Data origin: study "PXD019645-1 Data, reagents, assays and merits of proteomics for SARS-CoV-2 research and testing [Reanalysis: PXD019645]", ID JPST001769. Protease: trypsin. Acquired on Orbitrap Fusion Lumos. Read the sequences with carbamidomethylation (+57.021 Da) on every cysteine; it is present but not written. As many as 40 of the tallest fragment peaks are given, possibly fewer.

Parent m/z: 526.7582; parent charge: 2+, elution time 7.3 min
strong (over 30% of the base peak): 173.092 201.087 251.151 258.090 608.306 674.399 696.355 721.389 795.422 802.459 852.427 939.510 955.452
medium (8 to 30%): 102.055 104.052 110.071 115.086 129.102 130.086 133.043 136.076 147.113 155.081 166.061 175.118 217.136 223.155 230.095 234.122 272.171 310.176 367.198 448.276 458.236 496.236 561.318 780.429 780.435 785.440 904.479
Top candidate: AEMLCSTLK (probable, 95%)
PTMs: only the fixed ones
Precursor error: -2.2 ppm
Cleavages seen: 5 of 8
Neutral mass: 1051.502 Da
Order not shown by the fragments: A1-E2, S6-L8
Assignments:
y7+: 852.427
y5+: 608.306
a2+: 173.092
y6+: 721.389
b2+: 201.087
y1+: 147.113
y1-H2O+: 129.102
M immonium: 104.052
E immonium: 102.055
C(cam) immonium: 133.043
y1-NH3+: 130.086
y4+: 448.276